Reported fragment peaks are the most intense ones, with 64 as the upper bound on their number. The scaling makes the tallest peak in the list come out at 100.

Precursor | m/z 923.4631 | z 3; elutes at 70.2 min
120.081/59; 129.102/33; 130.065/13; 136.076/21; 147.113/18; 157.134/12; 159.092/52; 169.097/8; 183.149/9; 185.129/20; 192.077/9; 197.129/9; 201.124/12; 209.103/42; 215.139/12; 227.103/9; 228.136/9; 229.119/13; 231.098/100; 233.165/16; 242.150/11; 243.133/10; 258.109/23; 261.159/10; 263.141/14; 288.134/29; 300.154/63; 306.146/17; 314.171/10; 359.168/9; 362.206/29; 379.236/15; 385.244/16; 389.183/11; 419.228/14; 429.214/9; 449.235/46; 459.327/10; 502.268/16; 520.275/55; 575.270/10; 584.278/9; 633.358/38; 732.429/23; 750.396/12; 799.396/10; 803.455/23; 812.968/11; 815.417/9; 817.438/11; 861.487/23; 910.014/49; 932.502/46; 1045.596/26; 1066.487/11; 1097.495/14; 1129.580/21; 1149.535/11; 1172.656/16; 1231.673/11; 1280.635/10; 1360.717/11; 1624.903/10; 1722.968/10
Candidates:
  AHPPAIYSDNTLQEWLEAVLASSQK | strong
Mods: none | Elemental formula: C124H190N32O40 | Theoretical neutral mass: 2767.3817 Da | Error: -5.1 ppm | Explained intensity: 49% | Backbone bonds with an ion: 16 of 24 | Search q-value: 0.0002 | Protein: Protein FAM151A (Fam151a, Q8QZW3) | Residues: 118-142 | Protein's organism: Mus musculus | Measured neutral mass: 2767.367 Da | Stretches of unproven order: A1-H2, P3-Y7, S8-N10, S23-Q24
Fragment ions:
* 147.11 = y1
* 362.21 = y3
* 449.24 = y4
* 520.28 = y5
* 633.36 = y6
* 732.43 = y7
* 803.46 = y8
* 932.50 = y9
* 1045.60 = y10
* 1231.67 = y11
* 1360.72 = y12
* 209.10 = b2
* 750.40 = b7
* 1066.49 = b10
* 584.28 = b11++
* 1280.64 = b12
* 129.10 = y1-H2O
* 502.27 = y5-H2O
* 1149.54 = b11-H2O
* 575.27 = b11-H2O++
* 300.15 = internal EAV
* 314.17 = internal LEA
* 379.24 = internal PPAI
* 429.21 = internal EWL
* 136.08 = immonium Y
* 159.09 = immonium W

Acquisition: In terms of species, the sample is from Mus musculus. Sample details: material: kidney mitochondrial membranes; genotype: wild type; health: healthy; time: age 4-5 weeks. Digest: trypsin. Acquisition details: instrument Q Exactive HF, fragmentation HCD.